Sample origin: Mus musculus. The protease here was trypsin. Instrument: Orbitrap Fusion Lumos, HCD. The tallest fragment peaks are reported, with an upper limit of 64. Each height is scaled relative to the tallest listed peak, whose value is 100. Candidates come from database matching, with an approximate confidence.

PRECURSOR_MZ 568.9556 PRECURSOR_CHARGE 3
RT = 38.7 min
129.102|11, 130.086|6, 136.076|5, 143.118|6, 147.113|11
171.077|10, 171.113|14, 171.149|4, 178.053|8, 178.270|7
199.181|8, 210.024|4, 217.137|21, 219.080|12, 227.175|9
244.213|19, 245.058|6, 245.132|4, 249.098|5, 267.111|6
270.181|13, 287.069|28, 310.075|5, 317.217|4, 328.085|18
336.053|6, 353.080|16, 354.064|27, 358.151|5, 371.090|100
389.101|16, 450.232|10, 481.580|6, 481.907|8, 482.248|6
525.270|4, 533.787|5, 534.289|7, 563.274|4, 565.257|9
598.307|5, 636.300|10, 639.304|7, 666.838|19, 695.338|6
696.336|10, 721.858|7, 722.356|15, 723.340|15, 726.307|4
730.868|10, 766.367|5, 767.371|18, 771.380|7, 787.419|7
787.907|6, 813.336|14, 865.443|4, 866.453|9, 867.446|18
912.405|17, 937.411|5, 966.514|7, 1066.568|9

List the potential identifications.
MLQHEPDRAFYGLK, probability 99%

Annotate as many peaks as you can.
a2	217.137
y11^2+	666.838
b12^2+	723.340
y12-NH3^2+	722.356
y1	147.113
y1-H2O	129.102
y12^2+	730.868
y9	1066.568
y12-H2O^2+	721.858
y13^2+	787.419
y1-NH3	130.086
imm Y	136.076
y10^2+	598.307
y9^2+	533.787
b2	245.132
y9-NH3^2+	525.270
y3	317.217
prec-NH3^3+	563.274

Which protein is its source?
Protein pelota homolog (Pelo, Q80X73), residues 284 to 297.

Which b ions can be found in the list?
b2 and b12.